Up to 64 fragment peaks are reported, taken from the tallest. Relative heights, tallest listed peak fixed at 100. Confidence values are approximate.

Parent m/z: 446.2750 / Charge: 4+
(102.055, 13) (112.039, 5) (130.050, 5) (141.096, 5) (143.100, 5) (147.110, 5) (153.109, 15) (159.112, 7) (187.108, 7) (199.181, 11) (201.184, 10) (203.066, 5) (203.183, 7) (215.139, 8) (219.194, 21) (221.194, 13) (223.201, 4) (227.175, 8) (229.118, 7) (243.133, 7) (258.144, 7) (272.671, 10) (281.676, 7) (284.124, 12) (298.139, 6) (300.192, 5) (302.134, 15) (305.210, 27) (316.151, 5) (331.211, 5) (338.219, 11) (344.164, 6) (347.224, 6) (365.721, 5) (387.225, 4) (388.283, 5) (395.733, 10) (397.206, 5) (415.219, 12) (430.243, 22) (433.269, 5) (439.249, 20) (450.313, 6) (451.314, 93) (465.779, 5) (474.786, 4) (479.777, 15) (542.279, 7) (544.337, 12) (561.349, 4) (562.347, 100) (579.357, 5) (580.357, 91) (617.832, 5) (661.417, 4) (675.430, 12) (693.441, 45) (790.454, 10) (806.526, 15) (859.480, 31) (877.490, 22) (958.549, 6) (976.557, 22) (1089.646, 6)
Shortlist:
  (+42.01)-SK(+304.21)LDSVLLEK(+304.21)	very strong, 99%
Modified residues: acetylation on the N-terminus, an iTRAQ 8-plex tag on K2 and an iTRAQ 8-plex tag on K10
Elemental formula: C66[13C]14H140N18[15N]2O24
Calculated monoisotopic mass: 1781.0760 Da
Intensity explained: 81%
Cleavages seen: 9 of 9
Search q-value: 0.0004
Source protein: Ribosomal protein (PTTT1_LOCUS25626, A0A8J9X2Z5)
Protein positions: 2-11
Protein's organism: Phaeodactylum tricornutum
Neutral mass: 1781.071 Da
Residues whose order the peaks leave open: none
Ions assigned: b2 562.347 | y1 451.314 | y2 580.357 | y3 693.441 | b5-H2O 859.480 | cleaved tag 305.210 | b6 976.557 | b5 877.490 | b5-H2O++ 430.243 | b5++ 439.249 | y4 806.526 | internal-DSV 302.134 | b6-H2O++ 479.777 | a1 102.055 | internal-DSV-H2O 284.124 | b3 675.430 | b2-H2O 544.337 | internal-LDSV 415.219 | b3++ 338.219 | internal-LL-CO 199.181 | b4 790.454 | b4++ 395.733 | b2-H2O++ 272.671 | internal-LE-CO 215.139 | internal-LL 227.175 | internal-SV-CO 159.112 | b2++ 281.676 | internal-LD 229.118 | internal-SV 187.108 | internal-LE 243.133 | b7 1089.646 | internal-LDS-H2O 298.139 | b6-H2O 958.549 | y3++ 347.224 | b1 130.050 | internal-DS 203.066 | internal-LDS 316.151 | internal-SVL 300.192 | internal-K(+304.21)LD 661.417

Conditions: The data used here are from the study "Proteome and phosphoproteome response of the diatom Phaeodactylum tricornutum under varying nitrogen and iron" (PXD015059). Organism(s): Phaeodactylum tricornutum. Trypsin digestion, iTRAQ 8-plex labelling, fractionation, IMAC phosphopeptide enrichment for phospho runs, LC-MS/MS on LTQ Orbitrap Velos or Velos Pro. The sample: material: cells. The protease here was trypsin. The peptides were measured on LTQ Orbitrap Velos.